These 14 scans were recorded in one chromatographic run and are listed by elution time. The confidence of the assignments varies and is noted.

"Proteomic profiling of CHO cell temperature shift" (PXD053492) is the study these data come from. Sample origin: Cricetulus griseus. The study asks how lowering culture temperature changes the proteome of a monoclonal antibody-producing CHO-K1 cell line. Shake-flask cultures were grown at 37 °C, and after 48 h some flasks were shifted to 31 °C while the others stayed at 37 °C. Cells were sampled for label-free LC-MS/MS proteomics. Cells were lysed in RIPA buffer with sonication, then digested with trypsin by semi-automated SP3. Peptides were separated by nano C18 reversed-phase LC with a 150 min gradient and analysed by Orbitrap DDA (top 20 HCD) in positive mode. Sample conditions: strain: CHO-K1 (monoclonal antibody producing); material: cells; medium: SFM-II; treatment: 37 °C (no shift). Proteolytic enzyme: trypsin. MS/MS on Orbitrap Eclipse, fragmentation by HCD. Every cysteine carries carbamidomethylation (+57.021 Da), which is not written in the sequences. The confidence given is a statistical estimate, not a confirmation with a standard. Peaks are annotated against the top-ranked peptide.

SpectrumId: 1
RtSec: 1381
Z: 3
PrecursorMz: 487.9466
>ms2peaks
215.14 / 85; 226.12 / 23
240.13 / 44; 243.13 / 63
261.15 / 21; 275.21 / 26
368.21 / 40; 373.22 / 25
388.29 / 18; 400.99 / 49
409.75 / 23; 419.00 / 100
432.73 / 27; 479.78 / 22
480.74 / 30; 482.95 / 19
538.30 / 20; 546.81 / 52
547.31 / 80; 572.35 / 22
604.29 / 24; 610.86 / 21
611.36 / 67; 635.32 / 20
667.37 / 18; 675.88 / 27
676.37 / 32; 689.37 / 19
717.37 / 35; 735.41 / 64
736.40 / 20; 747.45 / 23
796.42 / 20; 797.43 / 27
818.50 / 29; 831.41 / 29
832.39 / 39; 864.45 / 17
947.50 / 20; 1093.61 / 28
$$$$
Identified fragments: no assignments
Sequence: unknown

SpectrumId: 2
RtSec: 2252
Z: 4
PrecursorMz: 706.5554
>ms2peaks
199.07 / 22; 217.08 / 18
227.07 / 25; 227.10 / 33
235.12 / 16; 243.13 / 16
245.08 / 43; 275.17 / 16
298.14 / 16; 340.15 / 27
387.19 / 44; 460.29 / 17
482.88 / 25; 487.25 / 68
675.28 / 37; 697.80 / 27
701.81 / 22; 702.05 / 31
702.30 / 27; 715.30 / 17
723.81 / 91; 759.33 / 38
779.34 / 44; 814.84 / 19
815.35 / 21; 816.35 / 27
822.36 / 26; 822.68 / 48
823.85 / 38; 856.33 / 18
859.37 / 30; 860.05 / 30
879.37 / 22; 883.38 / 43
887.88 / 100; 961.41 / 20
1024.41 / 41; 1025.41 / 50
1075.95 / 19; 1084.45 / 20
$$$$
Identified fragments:
* 487.25 = y4
* 1084.45 = y9
* 675.28 = y11++ +HQ
* 723.81 = y12++ +P
* 482.88 = y12+++
* 759.33 = y13++ +A
* 823.85 = y14++ +E
* 859.37 = y15++ +A
* 887.88 = y16++ +G
* 961.41 = y17++ +F
* 1075.95 = y19++ +DN
* 779.34 = y21+++ +GK
* 822.36 = y22+++ +E
* 860.05 = y23+++ +L
* 245.08 = b2 +ED
* 715.30 = y12-NH3++
* 814.84 = y14-H2O++
* 815.35 = y14-NH3++
* 879.37 = y16-NH3++
* 227.07 = b2-H2O
* 340.15 = b3-H2O
* 883.38 = b8-H2O
* 217.08 = a2
* 701.81 = p-H2O++++
* 702.05 = p-NH3++++
* 235.12 = int(PH)
* 243.13 = int(LE)
* 298.14 = int(EAP)
* 702.30 = p-NH3++++ isotope
Sequence: EDLEGKDNFGAEAPHQNGECHPNEK at M+1 (0.99)
Intensity explained: 73%
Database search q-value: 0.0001

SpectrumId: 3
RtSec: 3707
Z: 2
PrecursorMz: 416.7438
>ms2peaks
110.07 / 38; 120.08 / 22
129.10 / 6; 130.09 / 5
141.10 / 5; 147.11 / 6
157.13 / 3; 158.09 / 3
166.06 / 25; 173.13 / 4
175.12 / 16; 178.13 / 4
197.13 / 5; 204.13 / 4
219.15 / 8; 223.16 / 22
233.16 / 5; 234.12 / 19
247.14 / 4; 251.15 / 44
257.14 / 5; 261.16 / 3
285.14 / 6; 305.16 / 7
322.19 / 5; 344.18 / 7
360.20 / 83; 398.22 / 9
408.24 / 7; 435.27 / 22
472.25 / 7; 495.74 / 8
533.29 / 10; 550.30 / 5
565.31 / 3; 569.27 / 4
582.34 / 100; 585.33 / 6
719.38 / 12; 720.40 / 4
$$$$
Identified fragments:
* 147.11 = y1 +K
* 261.16 = y2 +N
* 398.22 = y3 +H
* 582.34 = y5 +AL
* 251.15 = b2 +HI
* 322.19 = b3 +A
* 435.27 = b4 +L
* 129.10 = y1-H2O
* 130.09 = y1-NH3
* 565.31 = y5-NH3
* 223.16 = a2
* 110.07 = H immonium
Sequence: HIALHNK (0.80); IHALHNK (0.15)
The order of two neighbouring residues is in doubt.

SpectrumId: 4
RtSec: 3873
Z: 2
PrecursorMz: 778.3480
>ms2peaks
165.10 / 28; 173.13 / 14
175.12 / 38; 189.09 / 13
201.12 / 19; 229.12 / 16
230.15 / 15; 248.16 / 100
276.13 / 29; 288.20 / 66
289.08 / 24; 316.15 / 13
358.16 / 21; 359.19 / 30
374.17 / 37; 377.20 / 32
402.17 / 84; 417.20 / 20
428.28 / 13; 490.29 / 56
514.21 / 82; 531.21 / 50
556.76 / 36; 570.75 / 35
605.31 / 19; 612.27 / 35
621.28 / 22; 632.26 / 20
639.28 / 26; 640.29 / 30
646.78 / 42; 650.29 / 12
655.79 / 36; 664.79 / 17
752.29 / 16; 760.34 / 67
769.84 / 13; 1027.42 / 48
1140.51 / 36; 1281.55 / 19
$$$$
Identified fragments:
* 175.12 = y1 +R
* 650.29 = y5
* 640.29 = y11++
* 189.09 = b2 +TS
Sequence: TSSPNSM(+15.99)AIDICSR at M+1 (0.65); anything else (0.35)

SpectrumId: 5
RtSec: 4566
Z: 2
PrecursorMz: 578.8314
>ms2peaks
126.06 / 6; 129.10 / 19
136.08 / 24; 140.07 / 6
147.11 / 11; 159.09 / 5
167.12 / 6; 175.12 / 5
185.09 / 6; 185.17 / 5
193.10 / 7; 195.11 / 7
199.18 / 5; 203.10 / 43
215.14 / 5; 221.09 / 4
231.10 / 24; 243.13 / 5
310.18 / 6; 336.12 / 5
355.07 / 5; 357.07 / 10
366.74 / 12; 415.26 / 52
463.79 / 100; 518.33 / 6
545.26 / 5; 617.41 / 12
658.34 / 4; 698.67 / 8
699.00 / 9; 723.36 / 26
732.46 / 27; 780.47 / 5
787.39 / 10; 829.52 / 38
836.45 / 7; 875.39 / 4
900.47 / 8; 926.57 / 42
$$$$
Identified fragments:
* 147.11 = y1 +K
* 310.18 = y2 +Y
* 732.46 = y6
* 366.74 = y6++
* 829.52 = y7 +P
* 415.26 = y7++
* 926.57 = y8 +P
* 463.79 = y8++
* 231.10 = b2 +TE
* 129.10 = y1-H2O
* 203.10 = a2
* 167.12 = int(PP-CO)
* 195.11 = int(PP)
* 518.33 = int(PPPLL)
* 136.08 = Y immonium
Sequence: TEPPPLLVYK (0.99)
Intensity explained: 70%
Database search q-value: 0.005

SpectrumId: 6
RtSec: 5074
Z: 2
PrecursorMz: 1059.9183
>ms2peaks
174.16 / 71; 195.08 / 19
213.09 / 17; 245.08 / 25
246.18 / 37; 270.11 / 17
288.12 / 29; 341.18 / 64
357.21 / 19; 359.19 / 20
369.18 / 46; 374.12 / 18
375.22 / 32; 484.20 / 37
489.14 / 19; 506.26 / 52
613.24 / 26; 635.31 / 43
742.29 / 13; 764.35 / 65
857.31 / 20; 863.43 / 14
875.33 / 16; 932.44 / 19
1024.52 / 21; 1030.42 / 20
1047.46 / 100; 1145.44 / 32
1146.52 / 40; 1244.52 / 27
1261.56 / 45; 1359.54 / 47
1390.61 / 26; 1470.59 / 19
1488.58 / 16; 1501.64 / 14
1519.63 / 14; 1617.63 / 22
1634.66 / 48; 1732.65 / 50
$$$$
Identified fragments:
* 246.18 = y2 +VK
* 375.22 = y3 +E
* 506.26 = y4 +M
* 635.31 = y5 +E
* 764.35 = y6 +E
* 863.43 = y7 +V
* 1030.42 = y8 +S(+79.97)
* 1145.44 = y9 +D
* 1244.52 = y10 +V
* 1359.54 = y11 +D
* 1488.58 = y12 +E
* 1617.63 = y13 +E
* 1732.65 = y14 +D
* 288.12 = b3 +ETG
* 875.33 = b8
* 357.21 = y3-H2O
* 932.44 = y8-H3PO4
* 1047.46 = y9-H3PO4
* 1261.56 = y11-H3PO4
* 1390.61 = y12-H3PO4
* 1470.59 = y12-H2O
* 1519.63 = y13-H3PO4
* 1634.66 = y14-H3PO4
* 213.09 = b2-H2O
* 270.11 = b3-H2O
* 369.18 = b4-H2O
* 484.20 = b5-H2O
* 613.24 = b6-H2O
* 742.29 = b7-H2O
* 857.31 = b8-H2O
* 245.08 = int(DE)
* 374.12 = int(DEE)
* 489.14 = int(DEED)
Sequence: ETGVDEEDVDS(+79.97)VEEMEVK (0.99)
Intensity explained: 81%
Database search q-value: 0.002

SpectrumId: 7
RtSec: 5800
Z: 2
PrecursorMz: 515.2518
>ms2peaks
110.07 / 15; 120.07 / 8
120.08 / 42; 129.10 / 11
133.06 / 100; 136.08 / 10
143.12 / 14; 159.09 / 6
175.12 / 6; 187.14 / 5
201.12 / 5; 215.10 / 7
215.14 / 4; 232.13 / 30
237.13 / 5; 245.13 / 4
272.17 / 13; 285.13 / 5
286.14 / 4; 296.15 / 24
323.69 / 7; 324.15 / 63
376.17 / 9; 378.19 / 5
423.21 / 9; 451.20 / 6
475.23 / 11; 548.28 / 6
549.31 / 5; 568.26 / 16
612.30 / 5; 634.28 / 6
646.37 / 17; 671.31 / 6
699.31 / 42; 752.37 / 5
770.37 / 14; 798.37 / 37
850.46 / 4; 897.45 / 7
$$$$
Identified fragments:
* 133.06 = y1 +N
* 232.13 = y2 +V
* 324.15 = b2 +HW
* 568.26 = b4 +PF
* 699.31 = b5 +M
* 798.37 = b6 +V
* 897.45 = b7 +V
* 215.10 = y2-NH3
* 296.15 = a2
* 671.31 = a5
* 770.37 = a6
* 245.13 = int(PF)
* 376.17 = int(PFM)
* 475.23 = int(PFMV)
* 110.07 = H immonium
* 120.08 = F immonium
* 159.09 = W immonium
Sequence: HWPFMVVN (0.98)
Intensity explained: 73%
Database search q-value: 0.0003

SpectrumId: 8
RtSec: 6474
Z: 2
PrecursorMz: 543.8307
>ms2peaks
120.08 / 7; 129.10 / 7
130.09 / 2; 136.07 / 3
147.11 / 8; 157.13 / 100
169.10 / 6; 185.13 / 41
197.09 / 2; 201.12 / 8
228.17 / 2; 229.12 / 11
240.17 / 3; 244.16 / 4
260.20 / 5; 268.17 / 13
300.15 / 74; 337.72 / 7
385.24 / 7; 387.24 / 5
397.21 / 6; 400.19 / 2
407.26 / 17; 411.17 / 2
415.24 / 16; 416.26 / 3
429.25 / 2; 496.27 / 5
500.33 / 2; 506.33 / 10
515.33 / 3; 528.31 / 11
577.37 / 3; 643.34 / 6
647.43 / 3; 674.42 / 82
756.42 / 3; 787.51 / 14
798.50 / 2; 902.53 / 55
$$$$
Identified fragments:
* 147.11 = y1 +K
* 260.20 = y2 +L
* 407.26 = y3 +F
* 506.33 = y4 +V
* 577.37 = y5 +A
* 674.42 = y6 +P
* 337.72 = y6++
* 787.51 = y7 +L
* 902.53 = y8 +D
* 185.13 = b2 +AL
* 300.15 = b3 +D
* 129.10 = y1-H2O
* 130.09 = y1-NH3
* 157.13 = a2
* 169.10 = int(PA)
* 201.12 = int(LD-CO)
* 229.12 = int(LD)
* 268.17 = int(PAV)
* 397.21 = int(DLPA)
* 415.24 = int(PAVF)
* 120.08 = F immonium
Sequence: ALDLPAVFLK (0.99)
Intensity explained: 87%
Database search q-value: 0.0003

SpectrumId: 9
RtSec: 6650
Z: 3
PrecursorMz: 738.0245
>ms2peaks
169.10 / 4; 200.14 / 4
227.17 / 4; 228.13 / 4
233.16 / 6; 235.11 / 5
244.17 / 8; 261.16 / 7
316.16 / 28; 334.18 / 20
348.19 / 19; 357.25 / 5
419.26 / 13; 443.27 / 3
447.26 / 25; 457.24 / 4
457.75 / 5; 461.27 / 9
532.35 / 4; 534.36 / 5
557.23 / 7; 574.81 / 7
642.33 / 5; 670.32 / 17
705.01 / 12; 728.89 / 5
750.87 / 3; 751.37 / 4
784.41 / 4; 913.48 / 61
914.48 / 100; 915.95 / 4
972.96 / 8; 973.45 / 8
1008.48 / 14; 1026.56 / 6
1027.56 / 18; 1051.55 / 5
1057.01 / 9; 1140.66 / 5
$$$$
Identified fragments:
* 1051.55 = y9
* 574.81 = y10++ +P
* 972.96 = y17++
* 1008.48 = y18++ +A
* 1057.01 = y19++ +P
* 705.01 = y19+++
Sequence: VPADTEVVCAPPAAYIDFVR + a sodium ion in place of a proton (+21.982 Da) (site open) (0.40); anything else (0.60)

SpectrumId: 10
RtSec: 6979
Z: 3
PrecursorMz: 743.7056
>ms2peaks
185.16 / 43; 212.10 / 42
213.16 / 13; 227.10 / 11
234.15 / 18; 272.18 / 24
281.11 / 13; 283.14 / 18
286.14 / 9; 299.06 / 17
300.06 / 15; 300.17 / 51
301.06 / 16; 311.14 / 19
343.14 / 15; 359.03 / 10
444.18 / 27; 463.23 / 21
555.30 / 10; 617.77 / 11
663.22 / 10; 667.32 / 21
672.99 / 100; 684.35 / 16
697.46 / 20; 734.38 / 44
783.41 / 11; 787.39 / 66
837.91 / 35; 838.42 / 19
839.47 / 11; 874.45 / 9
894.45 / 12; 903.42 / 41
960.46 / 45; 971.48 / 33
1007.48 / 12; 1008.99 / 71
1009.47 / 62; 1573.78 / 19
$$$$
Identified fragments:
* 234.15 = y2 +SK
* 684.35 = y6
* 783.41 = y7 +V
* 1573.78 = y14
* 787.39 = y14++
* 837.91 = y15++ +T
* 903.42 = y16++ +M
* 960.46 = y17++ +N
* 1008.99 = y18++ +P
* 672.99 = y18+++
* 213.16 = b2 +LV
* 555.30 = b5 +PNM
* 667.32 = y6-NH3
* 894.45 = y8-NH3
* 185.16 = a2
* 343.14 = int(PNM)
Sequence: LVPNMTPEVVSEQVSSYLSK with a sodium ion in place of a proton (+21.982 Da); the site is not settled (0.40); anything else (0.60)

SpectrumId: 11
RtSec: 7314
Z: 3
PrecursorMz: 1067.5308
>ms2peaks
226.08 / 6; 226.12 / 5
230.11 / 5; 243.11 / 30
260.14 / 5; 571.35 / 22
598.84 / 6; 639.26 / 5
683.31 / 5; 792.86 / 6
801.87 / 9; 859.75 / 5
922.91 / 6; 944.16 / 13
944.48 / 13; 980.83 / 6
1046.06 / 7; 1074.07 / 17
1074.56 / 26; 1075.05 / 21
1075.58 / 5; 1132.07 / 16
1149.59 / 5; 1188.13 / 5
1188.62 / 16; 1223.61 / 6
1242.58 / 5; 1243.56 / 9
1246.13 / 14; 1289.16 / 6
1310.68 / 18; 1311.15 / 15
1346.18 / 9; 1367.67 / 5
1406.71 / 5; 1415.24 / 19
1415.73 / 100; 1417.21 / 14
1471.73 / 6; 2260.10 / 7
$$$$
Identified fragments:
* 571.35 = y5
* 598.84 = y11++
* 1046.06 = y18++
* 1074.56 = y19++ +G
* 1132.07 = y20++ +D
* 1188.62 = y21++ +L
* 1246.13 = y22++ +D
* 1415.73 = y25++ +PLE
* 243.11 = b3 +NGA
* 1406.71 = y25-H2O++
* 226.08 = b3-NH3
* 226.12 = int(QP)
Sequence: NGAQPLEDLDGFQELFQ(+0.98)TPVGTRDPVTVR (0.45); NGAQPLEDLDGFQ(+0.98)ELFQTPVGTRDPVTVR (0.40); anything else (0.15)
Localization is not certain.

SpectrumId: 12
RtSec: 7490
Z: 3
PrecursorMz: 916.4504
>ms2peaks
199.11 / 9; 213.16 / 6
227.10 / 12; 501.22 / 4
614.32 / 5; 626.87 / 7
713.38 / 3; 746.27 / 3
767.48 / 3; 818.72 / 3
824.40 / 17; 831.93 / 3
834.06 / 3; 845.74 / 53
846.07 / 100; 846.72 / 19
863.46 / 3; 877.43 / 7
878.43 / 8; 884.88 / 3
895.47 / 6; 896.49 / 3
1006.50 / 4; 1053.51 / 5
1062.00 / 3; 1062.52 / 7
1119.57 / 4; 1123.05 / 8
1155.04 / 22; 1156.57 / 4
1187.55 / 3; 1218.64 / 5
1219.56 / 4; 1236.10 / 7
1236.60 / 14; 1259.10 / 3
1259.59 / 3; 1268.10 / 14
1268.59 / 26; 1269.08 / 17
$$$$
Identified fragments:
* 767.48 = y7
* 626.87 = y11++
* 895.47 = y15++
* 1062.00 = y17++ +W(+31.99)D
* 1155.04 = y19++ +GE
* 1219.56 = y20++ +E
* 1268.10 = y21++ +P
* 845.74 = y21+++
* 213.16 = b2 +IV
* 1053.51 = y17-NH3++
* 1123.05 = y19-CH4SO++
* 1236.10 = y21-CH4SO++
* 1259.10 = y21-H2O++
* 1259.59 = y21-NH3++
* 846.07 = y21+++ isotope
* 1236.60 = y21-CH4SO++ isotope
* 1268.59 = y21++ isotope
Sequence: IVPEGEW(+31.99)DQFM(+15.99)DSLREPLPATLR (0.40); anything else (0.60)

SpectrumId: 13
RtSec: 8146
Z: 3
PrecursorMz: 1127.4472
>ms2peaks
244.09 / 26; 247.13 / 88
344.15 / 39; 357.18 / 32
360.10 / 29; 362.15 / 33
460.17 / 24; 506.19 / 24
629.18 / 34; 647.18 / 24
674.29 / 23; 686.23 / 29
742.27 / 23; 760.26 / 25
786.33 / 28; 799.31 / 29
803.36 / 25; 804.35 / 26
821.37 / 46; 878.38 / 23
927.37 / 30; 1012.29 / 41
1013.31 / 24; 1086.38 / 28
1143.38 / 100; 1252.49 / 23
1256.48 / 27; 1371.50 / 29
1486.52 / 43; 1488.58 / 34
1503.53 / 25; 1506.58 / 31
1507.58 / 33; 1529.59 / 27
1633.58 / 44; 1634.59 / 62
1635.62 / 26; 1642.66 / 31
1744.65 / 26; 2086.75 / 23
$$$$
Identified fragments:
* 247.13 = y2 +DI
* 362.15 = y3 +D
* 1086.38 = y9
* 1143.38 = y10 +G
* 1256.48 = y11 +I
* 1371.50 = y12 +D
* 1486.52 = y13 +D
* 1633.58 = y14 +F
* 357.18 = b3 +INE
* 674.29 = b6 +TDT
* 821.37 = b7 +F
* 878.38 = b8 +G
* 1506.58 = b14
* 344.15 = y3-H2O
* 1744.65 = y15-NH3
* 803.36 = b7-H2O
* 804.35 = b7-NH3
* 1488.58 = b14-H2O
* 244.09 = int(NE)
* 360.10 = int(DDE)
* 460.17 = int(NETD)
* 506.19 = int(QFDD)
* 1507.58 = b14 isotope
* 1634.59 = y14 isotope
Sequence: INETDTFGPGDDDEIQFDDIGDDDEDIDDI + a sodium ion in place of a proton (+21.982 Da) (site open) (0.40); anything else (0.60)

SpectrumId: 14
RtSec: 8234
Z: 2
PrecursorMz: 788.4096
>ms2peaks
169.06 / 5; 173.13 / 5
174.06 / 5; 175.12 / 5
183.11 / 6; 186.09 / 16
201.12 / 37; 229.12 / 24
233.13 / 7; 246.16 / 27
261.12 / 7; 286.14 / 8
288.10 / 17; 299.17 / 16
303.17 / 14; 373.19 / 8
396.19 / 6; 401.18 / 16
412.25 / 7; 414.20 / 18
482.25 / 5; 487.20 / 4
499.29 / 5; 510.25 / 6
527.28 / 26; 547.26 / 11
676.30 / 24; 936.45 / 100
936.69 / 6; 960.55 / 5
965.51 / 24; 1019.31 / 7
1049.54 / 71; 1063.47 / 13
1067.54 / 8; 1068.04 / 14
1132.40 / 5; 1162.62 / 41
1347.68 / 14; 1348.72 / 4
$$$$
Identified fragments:
* 175.12 = y1 +R
* 246.16 = y2 +A
* 547.26 = y4 +WD
* 676.30 = y5 +E
* 936.45 = y7 +FL
* 1049.54 = y8 +I
* 1162.62 = y9 +L
* 1347.68 = y11 +GQ
* 229.12 = b2 +DL
* 286.14 = b3 +G
* 414.20 = b4 +Q
* 527.28 = b5 +L
* 396.19 = b4-H2O
* 510.25 = b5-NH3
* 201.12 = a2
* 186.09 = int(GQ)
* 299.17 = int(LGQ)
* 412.25 = int(LGQL)
Sequence: DLGQLIFLEWDAR (0.99)
Intensity explained: 71%
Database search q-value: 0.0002